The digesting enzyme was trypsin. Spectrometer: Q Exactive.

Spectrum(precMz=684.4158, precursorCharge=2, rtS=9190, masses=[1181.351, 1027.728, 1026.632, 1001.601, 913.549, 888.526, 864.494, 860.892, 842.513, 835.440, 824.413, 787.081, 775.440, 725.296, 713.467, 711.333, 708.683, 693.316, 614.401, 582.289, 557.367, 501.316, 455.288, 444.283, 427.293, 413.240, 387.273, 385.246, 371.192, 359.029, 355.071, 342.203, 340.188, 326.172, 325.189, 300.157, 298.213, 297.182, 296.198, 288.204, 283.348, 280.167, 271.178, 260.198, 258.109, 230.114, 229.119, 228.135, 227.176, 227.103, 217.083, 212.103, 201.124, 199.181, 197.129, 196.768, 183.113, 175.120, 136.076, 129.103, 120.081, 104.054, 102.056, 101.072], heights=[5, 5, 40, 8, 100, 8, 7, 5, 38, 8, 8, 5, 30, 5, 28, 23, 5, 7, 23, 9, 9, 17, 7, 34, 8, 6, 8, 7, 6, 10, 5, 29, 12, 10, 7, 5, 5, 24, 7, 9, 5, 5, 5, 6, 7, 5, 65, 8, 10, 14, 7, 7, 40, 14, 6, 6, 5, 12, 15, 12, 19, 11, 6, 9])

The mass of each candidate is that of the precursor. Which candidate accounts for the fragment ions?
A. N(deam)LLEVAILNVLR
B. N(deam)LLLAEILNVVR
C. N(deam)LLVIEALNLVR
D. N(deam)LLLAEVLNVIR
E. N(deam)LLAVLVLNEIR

Selected: D, N(deam)LLLAEVLNVIR. A count of matched b and y ions gives 8 for A, 8 for B, 7 for C, 12 for D and 6 for E.

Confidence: 98%
Labelled peaks: 175.12 y1+ +R; 288.20 y2+ +I; 387.27 y3+ +V; 501.32 y4+ +N; 614.40 y5+ +L; 713.47 y6+ +V; 842.51 y7+ +E; 913.55 y8+ +A; 1026.63 y9+ +L; 229.12 b2+ +N(deam)L; 342.20 b3+ +L; 455.29 b4+ +L; 271.18 y2-NH3+; 201.12 a2+; 427.29 a4+; 199.18 internal LL-CO; 227.18 internal LL; 228.14 internal LN; 298.21 internal LLA; 300.16 internal AEV; 413.24 internal LAEV; 102.06 Imm-E